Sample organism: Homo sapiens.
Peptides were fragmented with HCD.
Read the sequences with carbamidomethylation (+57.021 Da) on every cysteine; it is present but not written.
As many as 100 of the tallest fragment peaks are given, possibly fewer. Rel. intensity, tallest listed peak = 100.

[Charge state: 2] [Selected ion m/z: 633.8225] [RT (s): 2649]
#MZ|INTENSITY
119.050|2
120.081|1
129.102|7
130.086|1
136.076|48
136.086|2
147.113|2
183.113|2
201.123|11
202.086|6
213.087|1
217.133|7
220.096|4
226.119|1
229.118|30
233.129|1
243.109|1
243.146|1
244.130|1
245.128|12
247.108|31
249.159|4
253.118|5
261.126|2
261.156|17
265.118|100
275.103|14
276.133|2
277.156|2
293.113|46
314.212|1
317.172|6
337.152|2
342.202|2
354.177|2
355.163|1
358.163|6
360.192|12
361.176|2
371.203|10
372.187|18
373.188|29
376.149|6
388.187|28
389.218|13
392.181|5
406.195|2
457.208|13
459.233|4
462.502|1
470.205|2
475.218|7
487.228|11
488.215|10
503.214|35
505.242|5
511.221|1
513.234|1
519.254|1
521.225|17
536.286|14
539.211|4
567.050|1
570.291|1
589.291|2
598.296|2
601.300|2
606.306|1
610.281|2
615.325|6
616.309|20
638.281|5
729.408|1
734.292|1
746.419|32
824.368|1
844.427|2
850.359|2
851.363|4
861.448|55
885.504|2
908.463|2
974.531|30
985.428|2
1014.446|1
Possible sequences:
1. EYIDIPFQNK	high, 99%
Elemental formula: C59H87N13O18
Monoisotopic mass: 1265.6292 Da
Error: +1.0 ppm
Backbone bonds with an ion: 8 of 9
Stretches of unproven order: E1-Y2
Peak labels:
| m/z | ion |
|---|---|
| 120.081 | immonium F |
| 129.102 | y1-H2O |
| 130.086 | y1-NH3 |
| 136.076 | immonium Y |
| 147.113 | y1 |
| 201.123 | internal-ID-CO |
| 217.133 | internal-PF-CO |
| 229.118 | internal-ID |
| 243.109 | internal-QN |
| 243.146 | y2-H2O |
| 244.130 | y2-NH3 |
| 245.128 | internal-PF |
| 249.159 | internal-YI-CO |
| 261.156 | y2 |
| 265.118 | a2 |
| 275.103 | b2-H2O |
| 276.133 | internal-FQ |
| 277.156 | internal-YI |
| 293.113 | b2 |
| 317.172 | y5^2+ |
| 342.202 | internal-IDI |
| 371.203 | y3-H2O |
| 372.187 | y3-NH3 |
| 373.188 | internal-PFQ |
| 388.187 | b3-H2O |
| 389.218 | y3 |
| 392.181 | internal-YID |
| 406.195 | b3 |
| 487.228 | internal-PFQN |
| 503.214 | b4-H2O |
| 519.254 | y4-NH3 |
| 521.225 | b4 |
| 536.286 | y4 |
| 746.419 | y6 |
| 844.427 | y7-NH3 |
| 861.448 | y7 |
| 974.531 | y8 |